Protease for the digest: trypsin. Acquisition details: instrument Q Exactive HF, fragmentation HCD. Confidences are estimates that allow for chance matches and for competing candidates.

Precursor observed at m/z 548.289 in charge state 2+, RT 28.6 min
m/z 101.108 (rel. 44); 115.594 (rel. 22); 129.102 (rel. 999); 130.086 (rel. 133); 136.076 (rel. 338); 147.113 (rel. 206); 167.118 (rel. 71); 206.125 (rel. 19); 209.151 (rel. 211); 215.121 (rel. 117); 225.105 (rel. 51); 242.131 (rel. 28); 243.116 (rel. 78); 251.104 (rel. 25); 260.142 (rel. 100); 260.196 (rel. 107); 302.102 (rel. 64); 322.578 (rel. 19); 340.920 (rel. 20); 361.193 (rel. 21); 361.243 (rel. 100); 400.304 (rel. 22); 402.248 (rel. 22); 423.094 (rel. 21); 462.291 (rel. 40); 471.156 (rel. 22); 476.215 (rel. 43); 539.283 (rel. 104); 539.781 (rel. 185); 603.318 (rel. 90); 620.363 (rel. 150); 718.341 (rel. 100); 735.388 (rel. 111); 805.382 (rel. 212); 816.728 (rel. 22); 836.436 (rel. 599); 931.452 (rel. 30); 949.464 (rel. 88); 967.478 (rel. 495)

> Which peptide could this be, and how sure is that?
KMTDSATTLK
P(correct): 0.99

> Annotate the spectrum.
  147.11 y1
  260.20 y2
  361.24 y3
  462.29 y4
  620.36 y6
  735.39 y7
  836.44 y8
  967.48 y9
  260.14 b2
  361.19 b3
  476.22 b4
  949.46 b9
  129.10 y1-H2O
  130.09 y1-NH3
  242.13 b2-H2O
  243.12 b2-NH3
  931.45 b9-H2O
  101.11 a1
  539.28 precursor-H2O++
  539.78 precursor-NH3++

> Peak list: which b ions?
b2, b3, b4 and b9.

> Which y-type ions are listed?
y1, y2, y3, y4, y6, y7, y8 and y9.

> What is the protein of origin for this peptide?
L-lactate dehydrogenase (ldh, A0A3Q8CCF5, Liquorilactobacillus hordei), residues 299 to 308.

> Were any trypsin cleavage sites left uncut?
Missed sites: 1, after K1.